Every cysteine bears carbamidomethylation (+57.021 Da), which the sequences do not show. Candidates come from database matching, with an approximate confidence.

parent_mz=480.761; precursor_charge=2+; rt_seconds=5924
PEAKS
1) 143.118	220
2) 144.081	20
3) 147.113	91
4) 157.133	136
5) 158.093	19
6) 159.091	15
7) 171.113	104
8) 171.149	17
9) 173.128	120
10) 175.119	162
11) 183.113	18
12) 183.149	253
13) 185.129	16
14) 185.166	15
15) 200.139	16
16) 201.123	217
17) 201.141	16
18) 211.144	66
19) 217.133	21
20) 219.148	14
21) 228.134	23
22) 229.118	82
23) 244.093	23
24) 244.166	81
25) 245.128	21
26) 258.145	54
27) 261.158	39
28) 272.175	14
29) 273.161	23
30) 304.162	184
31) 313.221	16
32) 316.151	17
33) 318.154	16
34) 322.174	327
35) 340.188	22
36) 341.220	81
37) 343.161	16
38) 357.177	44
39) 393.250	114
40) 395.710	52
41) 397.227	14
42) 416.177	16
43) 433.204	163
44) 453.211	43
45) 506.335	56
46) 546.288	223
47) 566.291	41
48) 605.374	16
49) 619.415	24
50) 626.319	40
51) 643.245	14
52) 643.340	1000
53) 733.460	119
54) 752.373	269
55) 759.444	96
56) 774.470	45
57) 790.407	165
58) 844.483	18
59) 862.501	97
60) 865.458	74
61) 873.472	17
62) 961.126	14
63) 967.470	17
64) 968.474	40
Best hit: GLFPIEER
ID confidence: very strong, 99%
Modifications: none; Theoretical neutral mass: 959.5076 Da; Backbone bonds with an ion: 6 of 7; From protein: Calcineurin-like phosphoesterase domain-containing protein (B9G79_17970, A0A1Z3NDQ4); Measured neutral mass: 959.507 Da
Peak identities: 143.118 [a2] | 158.093 [y1-17] | 171.113 [b2] | 175.119 [y1] | 183.149 [internal PI-28] | 211.144 [internal PI] | 217.133 [internal FP-28] | 245.128 [internal FP] | 261.158 [internal LF] | 304.162 [y2] | 322.174 [y5(2+)] | 340.188 [internal PIE] | 395.710 [y6(2+)] | 397.227 [b4-18] | 416.177 [y3-17] | 433.204 [y3] | 546.288 [y4] | 626.319 [y5-17] | 643.340 [y5] | 790.407 [y6]

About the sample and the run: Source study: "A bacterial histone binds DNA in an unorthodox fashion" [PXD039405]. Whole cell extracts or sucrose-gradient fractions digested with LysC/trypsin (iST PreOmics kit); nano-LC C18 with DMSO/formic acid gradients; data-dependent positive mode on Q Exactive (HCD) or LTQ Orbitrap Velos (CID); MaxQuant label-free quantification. The sample was digested using trypsin. Fragmented by HCD.